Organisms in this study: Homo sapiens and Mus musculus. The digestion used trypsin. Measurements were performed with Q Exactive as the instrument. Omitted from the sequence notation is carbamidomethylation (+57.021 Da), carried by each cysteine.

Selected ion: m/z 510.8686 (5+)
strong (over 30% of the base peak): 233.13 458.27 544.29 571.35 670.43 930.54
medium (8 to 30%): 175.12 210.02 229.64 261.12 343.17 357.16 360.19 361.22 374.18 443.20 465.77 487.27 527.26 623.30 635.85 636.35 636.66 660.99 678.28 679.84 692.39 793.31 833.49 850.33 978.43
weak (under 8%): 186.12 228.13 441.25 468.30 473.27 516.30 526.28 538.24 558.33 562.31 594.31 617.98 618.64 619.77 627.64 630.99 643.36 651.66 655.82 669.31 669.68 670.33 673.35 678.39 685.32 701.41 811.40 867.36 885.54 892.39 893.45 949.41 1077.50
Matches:
1. KMNLGVGAYRDDN(+0.98)GKPYVLPSVR (0.95)
PTMs: deamidation on N13; Chemical formula: C112H180N32O34S; Matched intensity: 65%; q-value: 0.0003; Measured neutral mass: 2549.307 Da
Peak annotations: 175.12 y1, 186.12 internal GK, 228.13 internal NL, 229.64 y4++, 233.13 internal PY-CO, 261.12 internal PY, 357.16 b3-NH3, 360.19 internal PYV, 361.22 y3, 374.18 b3, 441.25 y4-NH3, 458.27 y4, 465.77 y8++, 473.27 internal PYVL, 487.27 b4, 526.28 b5-H2O, 527.26 b5-NH3, 544.29 b5, 558.33 y10++, 571.35 y5, 594.31 b11-H2O++, 627.64 b17+++, 636.66 y17+++, 643.36 b6, 669.68 y18+++, 670.43 y6, 673.35 y12++, 833.49 y7, 930.54 y8